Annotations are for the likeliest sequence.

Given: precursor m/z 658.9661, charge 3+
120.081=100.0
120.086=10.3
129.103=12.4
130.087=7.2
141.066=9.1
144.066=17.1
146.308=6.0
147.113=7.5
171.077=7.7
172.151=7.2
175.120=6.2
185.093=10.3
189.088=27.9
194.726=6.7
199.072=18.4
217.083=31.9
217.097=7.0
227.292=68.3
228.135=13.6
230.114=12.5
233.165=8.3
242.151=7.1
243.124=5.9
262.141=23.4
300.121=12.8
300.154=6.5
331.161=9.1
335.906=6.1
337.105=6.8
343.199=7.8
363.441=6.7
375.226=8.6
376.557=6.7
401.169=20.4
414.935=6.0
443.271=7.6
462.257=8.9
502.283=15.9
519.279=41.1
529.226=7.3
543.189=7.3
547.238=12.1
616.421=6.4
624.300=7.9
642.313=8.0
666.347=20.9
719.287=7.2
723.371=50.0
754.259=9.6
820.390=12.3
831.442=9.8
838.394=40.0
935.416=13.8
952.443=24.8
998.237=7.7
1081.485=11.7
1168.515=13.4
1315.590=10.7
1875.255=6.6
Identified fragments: 147.113 -> y1+; 262.141 -> y2+; 375.226 -> y3+; 462.257 -> y4+; 519.279 -> y5+; 666.347 -> y6+; 723.371 -> y7+; 838.394 -> y8+; 952.443 -> y9+; 1081.485 -> y10+; 1168.515 -> y11+; 1315.590 -> y12+; 217.083 -> b2+; 547.238 -> b5+; 129.103 -> y1-H2O+; 130.087 -> y1-NH3+; 820.390 -> y8-H2O+; 935.416 -> y9-NH3+; 199.072 -> b2-H2O+; 300.121 -> b3-H2O+; 401.169 -> b4-H2O+; 529.226 -> b5-H2O+; 642.313 -> b6-H2O+; 189.088 -> a2+; 230.114 -> internal TQ; 242.151 -> internal QL; 331.161 -> internal TTQ; 343.199 -> internal TQL; 120.081 -> imm F
Top hit: DTTTQLFSENN[+0.9840]GFGSIDK [confident]
Mods: deamidation on N11
Monoisotopic mass: 1973.8854 Da
Precursor error: -4.5 ppm
Backbone bonds with an ion: 14 of 17
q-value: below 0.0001
Observed mass: 1973.876 Da
Order not fixed by the main ion series: D1-T2, T3-Q5

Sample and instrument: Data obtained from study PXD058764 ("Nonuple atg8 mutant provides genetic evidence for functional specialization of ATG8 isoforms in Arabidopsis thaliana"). The sample was prepared from Arabidopsis thaliana. Conditions of this sample: strain: Col-0; material: seedlings, 7-day-old; extract: streptavidin pull-down of biotinylated proteins, on-bead trypsin digest. The sample was digested using trypsin. How were the spectra acquired? On Orbitrap Exploris 480, using HCD.